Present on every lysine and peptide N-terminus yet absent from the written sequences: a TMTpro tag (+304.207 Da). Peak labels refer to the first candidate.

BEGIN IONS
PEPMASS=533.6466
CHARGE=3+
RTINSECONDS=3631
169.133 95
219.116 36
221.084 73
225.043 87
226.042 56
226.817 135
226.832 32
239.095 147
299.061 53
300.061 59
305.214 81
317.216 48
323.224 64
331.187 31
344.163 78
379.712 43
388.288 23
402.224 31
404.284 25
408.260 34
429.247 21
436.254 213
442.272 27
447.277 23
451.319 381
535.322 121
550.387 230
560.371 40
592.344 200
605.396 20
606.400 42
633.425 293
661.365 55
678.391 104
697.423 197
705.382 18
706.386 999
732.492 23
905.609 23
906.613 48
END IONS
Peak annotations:
tag ion 305.214
internal-PVM(+15.99) 344.163
a(1) 408.260
b(1) 436.254
y(5) 2+ 447.277
y(1) 451.319
b(2) 535.322
y(2) 550.387
b(3) 592.344
y(3)-CH4SO 633.425
a(4) 678.391
y(3) 697.423
b(4) 706.386
y(4)-CH4SO 732.492
Matches:
1) MVGNPVM(+15.99)VK (confident, 99%)
Modifications: oxidation on M7
Elemental formula: C58[13C]14H125N13[15N]4O18S2
Monoisotopic mass: 1597.9181 Da
Matched intensity: 69%
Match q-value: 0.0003
Protein: FecR protein domain-containing protein (Bd2642, Q6MJX4)
Location: 169-177
Precursor neutral mass: 1597.918 Da
Order taken from the database: P5-V6

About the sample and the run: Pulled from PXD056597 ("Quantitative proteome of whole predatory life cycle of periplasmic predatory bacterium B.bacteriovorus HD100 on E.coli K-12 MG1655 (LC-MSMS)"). Material from Bdellovibrio bacteriovorus HD100 was analysed. Experimental condition: strain: HD100 and K-12 MG1655; material: cell pellet; genotype: wild type; medium: Ca/HEPES buffer. Digestion enzyme: trypsin. Tandem mass spectra were obtained on Orbitrap Fusion Lumos.